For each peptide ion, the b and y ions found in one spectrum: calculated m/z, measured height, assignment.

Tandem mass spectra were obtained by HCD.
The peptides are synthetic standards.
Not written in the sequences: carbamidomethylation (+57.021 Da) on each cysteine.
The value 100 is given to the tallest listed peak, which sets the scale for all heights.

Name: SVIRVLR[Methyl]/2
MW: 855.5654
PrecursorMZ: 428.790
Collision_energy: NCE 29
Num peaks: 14
187.108 60 b2
189.135 100 y1
278.184 1 b5^2+
279.198 4 y4^2+
300.192 4 b3
302.219 11 y2
335.740 14 y5^2+
385.274 3 y6^2+
401.287 41 y3
456.293 19 b4
555.361 20 b5
557.388 4 y4
668.445 51 b6
670.472 4 y5

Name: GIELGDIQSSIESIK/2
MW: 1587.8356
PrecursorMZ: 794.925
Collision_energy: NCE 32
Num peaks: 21
147.113 10 y1
171.113 87 b2
260.197 5 y2
300.155 78 b3
347.229 18 y3
413.239 8 b4
446.243 1 y8^2+
470.261 4 b5
476.271 20 y4
585.288 10 b6
589.356 9 y5
645.351 4 y12^2+
676.388 18 y6
698.372 4 b7
763.420 51 y7
891.478 51 y8
1004.562 32 y9
1119.589 23 y10
1176.611 100 y11
1289.695 30 y12
1418.737 9 y13

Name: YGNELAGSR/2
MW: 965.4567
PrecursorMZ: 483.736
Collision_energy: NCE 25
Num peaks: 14
175.119 3 y1
221.092 32 b2
262.151 4 y2
319.172 46 y3
335.135 21 b3
373.693 12 y7^2+
390.210 100 y4
464.178 23 b4
503.294 75 y5
577.262 8 b5
632.336 27 y6
648.299 4 b6
746.379 33 y7
803.401 47 y8

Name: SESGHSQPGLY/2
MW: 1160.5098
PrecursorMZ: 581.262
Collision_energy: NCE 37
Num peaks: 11
182.081 100 y1
217.082 16 b2
293.117 3 b6^2+
295.165 20 y2
434.183 6 b9^2+
449.239 16 y4
498.194 22 b5
585.226 27 b6
713.285 61 b7
867.359 47 b9
980.443 8 b10

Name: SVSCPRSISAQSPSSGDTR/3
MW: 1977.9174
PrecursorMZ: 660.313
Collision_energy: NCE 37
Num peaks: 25
175.119 10 y1
187.108 22 b2
274.140 3 b3
276.167 100 y2
360.170 16 y7^2+
391.194 1 y3
403.686 2 y8^2+
448.215 6 y4
535.247 15 y5
622.279 32 y6
687.324 2 b6
719.332 76 y7
773.384 10 y15^2+
774.356 6 b7
806.364 38 y8
853.400 6 y16^2+
887.440 5 b8
896.916 38 y17^2+
934.422 6 y9
974.472 9 b9
1005.460 3 y10
1045.510 18 b10
1092.492 3 y11
1173.568 8 b11
1260.600 6 b12

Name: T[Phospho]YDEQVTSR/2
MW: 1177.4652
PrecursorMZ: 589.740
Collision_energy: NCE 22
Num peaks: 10
175.119 7 y1
262.151 16 y2
345.085 10 b2
363.199 37 y3
462.267 32 y4
499.233 19 y8^2+
590.326 100 y5
719.368 54 y6
834.395 81 y7
997.458 43 y8